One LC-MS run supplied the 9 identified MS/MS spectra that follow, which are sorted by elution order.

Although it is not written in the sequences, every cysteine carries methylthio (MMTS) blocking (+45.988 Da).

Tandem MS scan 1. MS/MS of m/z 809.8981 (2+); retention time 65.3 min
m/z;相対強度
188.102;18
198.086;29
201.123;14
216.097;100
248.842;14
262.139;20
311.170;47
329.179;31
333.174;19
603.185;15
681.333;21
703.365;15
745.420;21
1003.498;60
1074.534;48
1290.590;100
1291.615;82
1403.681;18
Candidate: NTISEAGDKLEQADK
Certainty: high, 99%
Modified residues: none; Bond coverage: 7 of 14; Residues whose order the peaks leave open: N1-T2, S4-E5, G7-K9, L10-Q12, D14-K15
Annotation:
262.139  y2
333.174  y3
703.365  y6
1003.498  y9
1074.534  y10
1290.590  y12
1403.681  y13
216.097  b2
329.179  b3
198.086  b2-H2O
311.170  b3-H2O
188.102  a2
201.123  IS internal

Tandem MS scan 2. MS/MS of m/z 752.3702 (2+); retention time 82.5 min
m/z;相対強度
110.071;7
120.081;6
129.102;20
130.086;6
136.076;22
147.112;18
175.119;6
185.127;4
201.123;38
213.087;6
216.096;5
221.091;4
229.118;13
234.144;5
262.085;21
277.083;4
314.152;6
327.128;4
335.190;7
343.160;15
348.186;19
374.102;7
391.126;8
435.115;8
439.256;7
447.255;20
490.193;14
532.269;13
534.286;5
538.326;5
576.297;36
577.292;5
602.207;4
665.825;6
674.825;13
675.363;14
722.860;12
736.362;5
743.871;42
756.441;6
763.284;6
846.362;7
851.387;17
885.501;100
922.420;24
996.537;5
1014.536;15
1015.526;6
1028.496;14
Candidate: DLNM(ox)EPLVEVNSK
Certainty: high, 99%
Modified residues: oxidation on M4; Bond coverage: 10 of 12; Residues whose order the peaks leave open: D1-L2, P6-L7
Annotation:
147.112  y1
234.144  y2
348.186  y3
447.255  y4
576.297  y5
675.363  y6
885.501  y8
1014.536  y9
229.118  b2
343.160  b3
490.193  b4
129.102  y1-H2O
130.086  y1-NH3
996.537  y9-H2O
602.207  b5-NH3
201.123  a2
262.085  NM(ox) internal
277.083  M(ox)E internal
391.126  NM(ox)E internal
439.256  EPLV internal

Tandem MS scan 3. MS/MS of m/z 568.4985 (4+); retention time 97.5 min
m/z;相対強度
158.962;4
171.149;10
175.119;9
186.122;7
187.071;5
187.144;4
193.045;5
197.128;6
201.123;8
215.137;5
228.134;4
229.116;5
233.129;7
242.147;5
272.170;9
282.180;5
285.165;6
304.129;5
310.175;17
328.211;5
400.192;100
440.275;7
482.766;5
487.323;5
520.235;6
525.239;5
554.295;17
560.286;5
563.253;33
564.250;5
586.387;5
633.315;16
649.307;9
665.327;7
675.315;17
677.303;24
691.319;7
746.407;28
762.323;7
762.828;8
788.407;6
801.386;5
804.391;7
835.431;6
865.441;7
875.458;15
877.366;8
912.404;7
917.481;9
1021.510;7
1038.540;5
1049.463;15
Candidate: RGADYNADDLMHDDQPFYK
Certainty: high, 99%
Modified residues: none; Bond coverage: 9 of 18; Residues whose order the peaks leave open: R1-A3, D8-M11, D13-Q15, P16-F17, Y18-K19
Annotation:
310.175  y2
554.295  y4
912.404  y7
1049.463  y8
525.239  y8^2
762.323  y12^2
285.165  b3
400.192  b4
563.253  b5
677.303  b6
665.327  y5-NH3
649.307  a6
187.071  AD internal
201.123  DL-CO internal
229.116  DL internal
762.828  y12^2 isotope

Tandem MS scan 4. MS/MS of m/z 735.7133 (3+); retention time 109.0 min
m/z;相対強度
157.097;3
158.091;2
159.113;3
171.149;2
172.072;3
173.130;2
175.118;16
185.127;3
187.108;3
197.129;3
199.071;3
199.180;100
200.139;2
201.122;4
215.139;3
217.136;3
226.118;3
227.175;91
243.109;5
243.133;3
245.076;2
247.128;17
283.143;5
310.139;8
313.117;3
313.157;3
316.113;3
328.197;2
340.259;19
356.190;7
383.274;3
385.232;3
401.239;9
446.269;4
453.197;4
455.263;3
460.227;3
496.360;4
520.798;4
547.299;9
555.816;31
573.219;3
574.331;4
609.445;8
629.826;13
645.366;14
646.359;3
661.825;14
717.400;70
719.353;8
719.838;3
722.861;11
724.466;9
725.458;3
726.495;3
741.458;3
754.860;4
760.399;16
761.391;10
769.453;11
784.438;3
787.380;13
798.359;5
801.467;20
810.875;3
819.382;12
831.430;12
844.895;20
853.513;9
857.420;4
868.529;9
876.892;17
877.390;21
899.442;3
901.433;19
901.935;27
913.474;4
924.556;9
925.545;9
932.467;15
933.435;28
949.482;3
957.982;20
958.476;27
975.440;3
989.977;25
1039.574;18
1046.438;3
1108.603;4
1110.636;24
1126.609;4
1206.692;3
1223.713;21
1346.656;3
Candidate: IIILDEADSM(ox)TADAQSALRR
Certainty: fairly high, 90%
Modified residues: oxidation on M10; Bond coverage: 8 of 19; Residues whose order the peaks leave open: A7-D8, S9-D13, A14-R19
Annotation:
175.118  y1
801.467  y7
401.239  y7^2
661.825  y12^2
754.860  y14^2
819.382  y15^2
876.892  y16^2
933.435  y17^2
989.977  y18^2
227.175  b2
340.259  b3
158.091  y1-NH3
784.438  y7-NH3
629.826  y12-CH4SO^2
722.861  y14-CH4SO^2
787.380  y15-CH4SO^2
844.895  y16-CH4SO^2
901.433  y17-CH4SO^2
957.982  y18-CH4SO^2
199.180  a2
316.113  DEA internal
877.390  y16^2 isotope
901.935  y17-CH4SO^2 isotope
958.476  y18-CH4SO^2 isotope

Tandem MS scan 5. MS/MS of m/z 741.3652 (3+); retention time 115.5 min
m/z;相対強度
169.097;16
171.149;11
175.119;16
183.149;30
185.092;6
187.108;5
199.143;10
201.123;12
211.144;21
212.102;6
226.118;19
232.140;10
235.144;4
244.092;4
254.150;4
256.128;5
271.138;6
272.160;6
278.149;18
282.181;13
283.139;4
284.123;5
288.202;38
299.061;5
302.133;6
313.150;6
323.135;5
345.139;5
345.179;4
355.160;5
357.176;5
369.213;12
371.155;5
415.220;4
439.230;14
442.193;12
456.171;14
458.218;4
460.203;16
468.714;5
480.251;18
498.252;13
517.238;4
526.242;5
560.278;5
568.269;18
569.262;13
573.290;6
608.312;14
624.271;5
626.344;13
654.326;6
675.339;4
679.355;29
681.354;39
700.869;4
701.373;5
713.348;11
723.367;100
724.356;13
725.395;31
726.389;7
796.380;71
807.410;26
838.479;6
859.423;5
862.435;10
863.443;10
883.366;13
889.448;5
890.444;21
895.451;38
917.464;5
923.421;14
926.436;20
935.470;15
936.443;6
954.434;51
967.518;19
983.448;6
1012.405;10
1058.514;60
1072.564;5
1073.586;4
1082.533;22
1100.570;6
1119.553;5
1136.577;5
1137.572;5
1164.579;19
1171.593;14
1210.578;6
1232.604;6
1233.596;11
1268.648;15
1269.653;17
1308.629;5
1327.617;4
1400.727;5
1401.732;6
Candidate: LRDM(ox)TYSAPIYVDIEYTR
Certainty: high, 99%
Modified residues: oxidation on M4; Bond coverage: 8 of 17; Residues whose order the peaks leave open: L1-A8, V12-D13, Y16-T17
Annotation:
175.119  y1
439.230  y3
568.269  y4
681.354  y5
895.451  y7
1058.514  y8
1171.593  y9
1268.648  y10
954.434  b8
526.242  b9^2
1164.579  b10
1327.617  b11
468.714  b8-H2O^2
517.238  b9-H2O^2
1100.570  b10-CH4SO
926.436  a8
1136.577  a10
256.128  SAP internal
282.181  API internal
369.213  SAPI internal
1137.572  a10 isotope
1269.653  y10 isotope

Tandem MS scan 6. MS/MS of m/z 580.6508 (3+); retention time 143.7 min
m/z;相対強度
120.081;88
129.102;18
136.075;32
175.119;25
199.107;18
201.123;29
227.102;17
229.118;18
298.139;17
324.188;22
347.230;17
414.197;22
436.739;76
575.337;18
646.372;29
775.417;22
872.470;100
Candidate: EVIANDLLPEAVESIK
Certainty: fairly high, 90%
Modified residues: none; Bond coverage: 6 of 15; Residues whose order the peaks leave open: E1-V2, I3-L8, V12-E13, S14-K16
Annotation:
347.230  y3
575.337  y5
646.372  y6
775.417  y7
872.470  y8
436.739  y8^2
229.118  b2
129.102  y1-H2O
324.188  b3-H2O
201.123  a2
199.107  PE-CO internal
227.102  PE internal
298.139  PEA internal
414.197  IAND internal

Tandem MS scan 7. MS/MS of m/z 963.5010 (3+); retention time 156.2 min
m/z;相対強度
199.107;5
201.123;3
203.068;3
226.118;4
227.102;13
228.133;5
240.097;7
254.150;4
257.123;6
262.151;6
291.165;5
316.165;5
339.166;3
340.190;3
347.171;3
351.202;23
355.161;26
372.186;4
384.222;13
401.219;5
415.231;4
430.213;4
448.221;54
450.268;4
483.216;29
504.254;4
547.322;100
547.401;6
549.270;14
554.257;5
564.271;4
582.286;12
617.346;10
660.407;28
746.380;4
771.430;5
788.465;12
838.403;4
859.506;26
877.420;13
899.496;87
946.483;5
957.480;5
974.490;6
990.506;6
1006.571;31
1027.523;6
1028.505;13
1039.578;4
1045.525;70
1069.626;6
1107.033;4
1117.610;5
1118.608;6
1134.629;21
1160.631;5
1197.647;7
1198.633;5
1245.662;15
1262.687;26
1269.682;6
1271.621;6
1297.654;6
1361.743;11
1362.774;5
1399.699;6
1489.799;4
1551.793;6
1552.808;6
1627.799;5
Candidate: KNNFIEDLAPEQQVQQFAQLPVGFK
Certainty: high, 99%
Modified residues: none; Bond coverage: 17 of 24; Residues whose order the peaks leave open: K1-F4, D7-L8, P10-E11, G23-K25
Annotation:
351.202  y3
450.268  y4
547.322  y5
660.407  y6
788.465  y7
859.506  y8
1006.571  y9
1134.629  y10
1262.687  y11
1361.743  y12
1489.799  y13
504.254  b4
617.346  b5
746.380  b6
974.490  b8
1045.525  b9
1271.621  b11
771.430  y7-NH3
1117.610  y10-NH3
1245.662  y11-NH3
226.118  b2-NH3
1027.523  b9-H2O
1028.505  b9-NH3
199.107  PE-CO internal
227.102  PE internal
228.133  QV internal
254.150  PVG internal
257.123  QQ internal
347.171  QFA internal
355.161  PEQ internal
401.219  PVGF internal
483.216  PEQQ internal
582.286  PEQQV internal
1118.608  y10-NH3 isotope
Another precursor seems to contribute: EGSTPDAASADFIFLIGSK, 2+, precursor 963.48. Ions: y3 291.165, y9 1039.578, y11 1197.647, y15 1551.793

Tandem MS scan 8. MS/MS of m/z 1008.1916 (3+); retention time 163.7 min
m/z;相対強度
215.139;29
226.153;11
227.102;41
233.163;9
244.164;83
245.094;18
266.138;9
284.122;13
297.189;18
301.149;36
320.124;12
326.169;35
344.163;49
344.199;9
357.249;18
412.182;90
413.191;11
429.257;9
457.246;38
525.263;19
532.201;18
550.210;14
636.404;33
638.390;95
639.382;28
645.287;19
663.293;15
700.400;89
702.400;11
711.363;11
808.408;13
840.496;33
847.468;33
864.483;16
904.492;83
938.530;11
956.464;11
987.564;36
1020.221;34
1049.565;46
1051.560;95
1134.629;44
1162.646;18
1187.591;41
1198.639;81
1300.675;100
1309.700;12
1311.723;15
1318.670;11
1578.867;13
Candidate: ITFDGEPAKLDLPEGQLFFGFPM(ox)VLPK
Certainty: fairly high, 90%
Modified residues: oxidation on M23; Bond coverage: 12 of 26; Residues whose order the peaks leave open: I1-T2, F3-E6, P7-D11, P13-Q16, P22-V24, P26-K27
Annotation:
244.164  y2
357.249  y3
700.400  y6
847.468  y7
904.492  y8
1051.560  y9
1198.639  y10
1311.723  y11
215.139  b2
663.293  b6
1187.591  b11
1300.675  b12
226.153  y2-H2O
636.404  y6-CH4SO
840.496  y8-CH4SO
987.564  y9-CH4SO
1134.629  y10-CH4SO
344.199  b3-H2O
645.287  b6-H2O
227.102  EP internal
245.094  PM(ox) internal
284.122  GEP internal
297.189  PAK internal
320.124  FDG internal
326.169  DLP internal
344.163  PM(ox)V internal
412.182  PEGQ internal
457.246  PM(ox)VL internal
525.263  PEGQL internal

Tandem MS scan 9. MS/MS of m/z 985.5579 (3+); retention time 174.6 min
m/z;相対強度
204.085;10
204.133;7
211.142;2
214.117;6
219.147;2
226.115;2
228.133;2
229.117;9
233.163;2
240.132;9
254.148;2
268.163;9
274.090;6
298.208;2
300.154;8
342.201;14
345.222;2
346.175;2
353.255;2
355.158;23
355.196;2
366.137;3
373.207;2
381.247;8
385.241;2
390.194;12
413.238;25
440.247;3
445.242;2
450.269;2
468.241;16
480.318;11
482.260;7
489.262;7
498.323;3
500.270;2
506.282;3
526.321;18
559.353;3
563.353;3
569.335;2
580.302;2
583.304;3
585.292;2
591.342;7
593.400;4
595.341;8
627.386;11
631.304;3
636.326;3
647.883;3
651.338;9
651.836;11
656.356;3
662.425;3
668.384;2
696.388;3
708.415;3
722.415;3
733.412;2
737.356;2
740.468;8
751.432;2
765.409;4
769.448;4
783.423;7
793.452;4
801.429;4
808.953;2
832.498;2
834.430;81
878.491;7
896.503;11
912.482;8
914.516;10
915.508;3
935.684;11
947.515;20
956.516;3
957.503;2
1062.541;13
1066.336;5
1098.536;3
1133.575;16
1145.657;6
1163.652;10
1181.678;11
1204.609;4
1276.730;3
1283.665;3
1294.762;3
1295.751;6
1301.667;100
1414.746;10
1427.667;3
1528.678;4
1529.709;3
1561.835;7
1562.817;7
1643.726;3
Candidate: LDIALSTSLPVALVFLPAADIPTFVGEGK
Certainty: high, 99%
Modified residues: none; Bond coverage: 20 of 28; Residues whose order the peaks leave open: L1-D2, S6-S8, P10-A12, P22-T23, G26-E27, G28-K29
Annotation:
204.133  y2
390.194  y4
489.262  y5
636.326  y6
834.430  y8
947.515  y9
1062.541  y10
1133.575  y11
1204.609  y12
1301.667  y13
651.338  y13^2
1414.746  y14
1561.835  y15
229.117  b2
342.201  b3
413.238  b4
526.321  b5
801.429  b8
914.516  b9
1181.678  b12
1294.762  b13
1283.665  y13-H2O
878.491  y17-H2O^2
595.341  b6-H2O
696.388  b7-H2O
783.423  b8-H2O
896.503  b9-H2O
1163.652  b12-H2O
1276.730  b13-H2O
385.241  a4
498.323  a5
211.142  LP internal
240.132  PAA internal
268.163  PVA internal
300.154  DIA internal
346.175  PTF internal
355.158  PAAD internal
373.207  ALST internal
381.247  LPVA internal
445.242  PTFV internal
468.241  PAADI internal
480.318  PVALV internal
627.386  PVALVF internal
631.304  PTFVGE internal
651.836  y13^2 isotope

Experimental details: Sample from Saccharomyces cerevisiae. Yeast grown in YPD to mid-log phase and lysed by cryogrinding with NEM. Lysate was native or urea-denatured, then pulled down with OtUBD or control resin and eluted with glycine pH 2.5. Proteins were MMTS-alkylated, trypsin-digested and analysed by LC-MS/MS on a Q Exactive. Conditions of this sample: material: whole cell lysate, affinity pulldown eluate; medium: YPD; time: mid-exponential phase. Digestion protease: trypsin. Instrument of acquisition: Q Exactive.